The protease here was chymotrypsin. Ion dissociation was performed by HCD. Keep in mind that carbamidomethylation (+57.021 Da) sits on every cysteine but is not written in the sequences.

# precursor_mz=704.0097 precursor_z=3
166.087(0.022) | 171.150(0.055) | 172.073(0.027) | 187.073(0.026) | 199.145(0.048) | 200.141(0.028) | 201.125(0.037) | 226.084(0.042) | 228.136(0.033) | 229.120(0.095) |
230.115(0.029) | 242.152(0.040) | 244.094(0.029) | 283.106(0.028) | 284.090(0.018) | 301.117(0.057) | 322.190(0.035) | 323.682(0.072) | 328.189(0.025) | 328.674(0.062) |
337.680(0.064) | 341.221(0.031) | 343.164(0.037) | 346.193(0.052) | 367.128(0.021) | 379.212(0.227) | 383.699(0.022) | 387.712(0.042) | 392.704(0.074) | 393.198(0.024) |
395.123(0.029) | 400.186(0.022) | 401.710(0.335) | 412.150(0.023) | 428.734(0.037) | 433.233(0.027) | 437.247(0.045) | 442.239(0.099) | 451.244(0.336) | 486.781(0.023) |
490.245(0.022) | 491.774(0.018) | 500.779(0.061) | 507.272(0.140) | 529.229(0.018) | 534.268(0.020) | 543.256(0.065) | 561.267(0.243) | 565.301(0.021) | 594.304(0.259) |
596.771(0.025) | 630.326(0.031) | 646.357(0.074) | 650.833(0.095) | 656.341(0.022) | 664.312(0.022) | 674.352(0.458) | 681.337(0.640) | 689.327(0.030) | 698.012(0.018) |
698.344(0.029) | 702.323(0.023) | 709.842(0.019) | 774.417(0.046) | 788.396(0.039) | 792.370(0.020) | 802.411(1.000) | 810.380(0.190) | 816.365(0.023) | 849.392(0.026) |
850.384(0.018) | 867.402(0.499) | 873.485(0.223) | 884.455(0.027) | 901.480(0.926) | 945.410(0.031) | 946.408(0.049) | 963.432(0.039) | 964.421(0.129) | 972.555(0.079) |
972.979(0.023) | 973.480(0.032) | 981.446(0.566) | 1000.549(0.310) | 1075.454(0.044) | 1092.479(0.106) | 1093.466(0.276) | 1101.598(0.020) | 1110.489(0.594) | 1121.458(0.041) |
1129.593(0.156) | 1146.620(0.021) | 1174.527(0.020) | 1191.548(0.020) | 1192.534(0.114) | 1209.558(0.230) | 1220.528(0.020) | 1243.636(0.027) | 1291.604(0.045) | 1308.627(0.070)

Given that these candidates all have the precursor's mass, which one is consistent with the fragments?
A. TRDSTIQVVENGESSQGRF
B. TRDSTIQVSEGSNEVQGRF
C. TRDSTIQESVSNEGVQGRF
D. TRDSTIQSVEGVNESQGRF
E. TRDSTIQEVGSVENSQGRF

The answer is A. Series b and y, matched ions: 26 for A, 14 for B, 11 for C, 12 for D and 12 for E.

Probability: 99%
Annotated peaks: 802.41 -> b7; 901.48 -> b8; 681.34 -> y6; 1110.49 -> y10; 981.45 -> y9; 867.40 -> y8; 674.35 -> b6; 451.24 -> b8^2; 401.71 -> b7^2; 1000.55 -> b9; 1093.47 -> y10-NH3; 594.30 -> y5; 561.27 -> b5; 1209.56 -> y11; 379.21 -> y3; 873.49 -> a8; 810.38 -> y7; 1129.59 -> b10; 507.27 -> y4; 964.42 -> y9-NH3; 1192.53 -> y11-NH3; 1092.48 -> y10-H2O; 442.24 -> b8-H2O^2; 229.12 -> int. VE; 650.83 -> b12^2; 972.56 -> a9; 646.36 -> a6; 392.70 -> b7-H2O^2; 1308.63 -> y12; 543.26 -> b5-H2O; 337.68 -> b6^2; 328.67 -> b6-H2O^2; 500.78 -> b9^2; 301.12 -> int. ENG; 171.15 -> int. VV-CO; 199.15 -> int. VV; 774.42 -> a7; 1291.60 -> y12-NH3; 226.08 -> int. EN-H2O; 242.15 -> int. IQ; 963.43 -> y9-H2O; 201.13 -> int. VE-CO; 343.16 -> int. VEN; 322.19 -> y2; 228.14 -> int. QV; 973.48 -> b18^2 iso1; 341.22 -> int. IQV; 698.34 -> prec-NH3^3; 244.09 -> int. EN; 283.11 -> int. ENG-H2O; 200.14 -> int. QV-CO; 884.46 -> b8-NH3; 172.07 -> int. NG; 1243.64 -> b11; 187.07 -> int. GE; 849.39 -> y8-H2O; 328.19 -> int. VVE; 596.77 -> y11-NH3^2; 393.20 -> b7-NH3^2; 972.98 -> b18^2; 166.09 -> y1; 400.19 -> int. VENG; 490.25 -> y4-NH3; 664.31 -> y6-NH3; 656.34 -> b6-H2O; 565.30 -> b10^2; 792.37 -> y7-H2O; 1101.60 -> a10; 1191.55 -> y11-H2O; 709.84 -> y13-H2O^2; 698.01 -> prec-H2O^3; 491.77 -> b9-H2O^2